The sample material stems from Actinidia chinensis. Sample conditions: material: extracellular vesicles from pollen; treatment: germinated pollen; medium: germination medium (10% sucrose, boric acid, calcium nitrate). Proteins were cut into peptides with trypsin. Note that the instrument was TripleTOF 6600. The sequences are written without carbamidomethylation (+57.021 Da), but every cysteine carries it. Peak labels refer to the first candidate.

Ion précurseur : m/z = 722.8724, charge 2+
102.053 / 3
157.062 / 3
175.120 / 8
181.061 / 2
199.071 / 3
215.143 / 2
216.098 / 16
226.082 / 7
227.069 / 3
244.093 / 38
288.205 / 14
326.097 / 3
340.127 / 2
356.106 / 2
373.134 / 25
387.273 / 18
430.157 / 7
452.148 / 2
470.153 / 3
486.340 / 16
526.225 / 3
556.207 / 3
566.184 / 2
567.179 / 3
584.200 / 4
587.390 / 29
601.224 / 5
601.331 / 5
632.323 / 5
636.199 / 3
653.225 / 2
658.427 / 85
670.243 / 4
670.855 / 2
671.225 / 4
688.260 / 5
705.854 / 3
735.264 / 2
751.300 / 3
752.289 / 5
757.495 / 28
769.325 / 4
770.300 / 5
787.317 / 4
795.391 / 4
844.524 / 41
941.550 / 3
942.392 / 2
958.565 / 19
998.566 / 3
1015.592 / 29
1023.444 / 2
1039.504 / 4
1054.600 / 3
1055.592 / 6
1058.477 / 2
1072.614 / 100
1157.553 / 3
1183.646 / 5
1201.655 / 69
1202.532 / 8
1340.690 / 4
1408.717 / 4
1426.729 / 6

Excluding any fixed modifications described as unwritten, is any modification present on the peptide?
No, nothing to report.

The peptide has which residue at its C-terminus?
R, that is, arginine.

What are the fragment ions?
175.120: y1 +R
288.205: y2 +L
387.273: y3 +V
486.340: y4 +V
587.390: y5 +T
658.427: y6 +A
757.495: y7 +V
844.524: y8 +S
958.565: y9 +N
1015.592: y10 +G
1072.614: y11 +G
1201.655: y12 +E
601.331: y12++
244.093: b2 +NE
373.134: b3 +E
430.157: b4 +G
601.224: b6 +GN
688.260: b7 +S
787.317: b8 +V
1058.477: b11 +ATV
1157.553: b12 +V
941.550: y9-NH3
998.566: y10-NH3
1054.600: y11-H2O
1055.592: y11-NH3
1183.646: y12-H2O
226.082: b2-H2O
227.069: b2-NH3
356.106: b3-NH3
470.153: b5-NH3
584.200: b6-NH3
670.243: b7-H2O
671.225: b7-NH3
770.300: b8-NH3
942.392: b10-NH3
216.098: a2

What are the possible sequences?
NEEGGNSVATVVLR, very strong

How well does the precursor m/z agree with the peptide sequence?
The theoretical value, m/z 722.8732, yields a relative error of -1.1 ppm.

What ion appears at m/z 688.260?
Peak m/z 688.260 -> b7: the first 7 residues (NEEGGNS), charge 1+.

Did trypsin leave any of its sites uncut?
No.

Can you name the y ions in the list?
y1, y2, y3, y4, y5, y6, y7, y8, y9, y10, y11 and y12.